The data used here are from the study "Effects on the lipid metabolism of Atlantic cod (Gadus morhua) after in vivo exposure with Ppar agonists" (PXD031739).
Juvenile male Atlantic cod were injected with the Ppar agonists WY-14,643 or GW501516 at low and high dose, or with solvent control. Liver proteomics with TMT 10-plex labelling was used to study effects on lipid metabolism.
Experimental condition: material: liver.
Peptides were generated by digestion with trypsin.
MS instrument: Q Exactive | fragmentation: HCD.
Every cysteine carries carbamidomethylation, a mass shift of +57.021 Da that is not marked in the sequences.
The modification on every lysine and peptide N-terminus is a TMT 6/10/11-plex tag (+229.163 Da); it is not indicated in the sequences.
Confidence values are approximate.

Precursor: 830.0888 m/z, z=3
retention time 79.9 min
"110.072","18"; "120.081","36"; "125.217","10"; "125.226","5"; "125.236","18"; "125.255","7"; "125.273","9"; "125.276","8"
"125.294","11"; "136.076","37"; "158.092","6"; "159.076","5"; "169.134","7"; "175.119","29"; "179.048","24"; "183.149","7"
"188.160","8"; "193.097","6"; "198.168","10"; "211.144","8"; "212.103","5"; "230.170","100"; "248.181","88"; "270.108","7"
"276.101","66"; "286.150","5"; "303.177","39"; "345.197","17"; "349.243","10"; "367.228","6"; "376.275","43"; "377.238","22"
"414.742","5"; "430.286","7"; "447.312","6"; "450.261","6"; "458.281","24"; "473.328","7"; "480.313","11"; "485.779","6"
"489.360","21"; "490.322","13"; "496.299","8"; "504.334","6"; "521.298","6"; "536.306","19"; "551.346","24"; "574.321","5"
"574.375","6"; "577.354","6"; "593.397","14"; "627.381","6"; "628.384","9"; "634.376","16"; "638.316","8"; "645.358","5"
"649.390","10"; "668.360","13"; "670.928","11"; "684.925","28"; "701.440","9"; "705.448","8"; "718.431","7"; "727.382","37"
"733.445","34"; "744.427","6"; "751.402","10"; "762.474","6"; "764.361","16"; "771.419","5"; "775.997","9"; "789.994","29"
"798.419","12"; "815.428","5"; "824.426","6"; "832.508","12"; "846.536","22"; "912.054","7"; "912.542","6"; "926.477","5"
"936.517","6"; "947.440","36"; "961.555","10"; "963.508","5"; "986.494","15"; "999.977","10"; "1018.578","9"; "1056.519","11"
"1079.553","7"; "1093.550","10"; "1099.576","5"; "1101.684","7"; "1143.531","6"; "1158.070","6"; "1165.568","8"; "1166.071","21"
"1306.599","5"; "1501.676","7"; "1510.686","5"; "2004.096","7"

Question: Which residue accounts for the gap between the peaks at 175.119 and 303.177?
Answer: Observed 128.058, residue mass 128.059, matched to glutamine (Q).

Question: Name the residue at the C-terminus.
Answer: R = arginine.

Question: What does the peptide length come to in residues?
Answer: 19 residues.

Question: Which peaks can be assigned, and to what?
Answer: {"230.17": "intact tag", "303.18": "y2", "136.08": "imm Y", "120.08": "imm F", "947.44": "y7", "733.45": "b5", "175.12": "y1", "377.24": "b1", "634.38": "b4", "764.36": "y12^2+", "490.32": "b2", "832.51": "b6", "1056.52": "y18^2+", "349.24": "a1", "961.56": "b7", "999.98": "y17^2+", "1093.55": "b17^2+", "1018.58": "b8", "705.45": "a5", "158.09": "y1-NH3", "1143.53": "y9-NH3", "577.35": "b3", "1306.60": "y10-NH3", "286.15": "y2-NH3", "1510.69": "y12-NH3", "963.51": "b15^2+", "771.42": "b12^2+"}

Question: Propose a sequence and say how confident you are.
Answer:
- FISGVVEGFYGRPWTMEQR (prob. 0.90)

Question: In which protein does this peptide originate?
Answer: Protein O-GlcNAcase (A0A8C5AA40), residues 50 to 68; number of other genes with the same peptide: 1.

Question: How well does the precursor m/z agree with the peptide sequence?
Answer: We calculate m/z 830.0930, so the error is -5.1 ppm.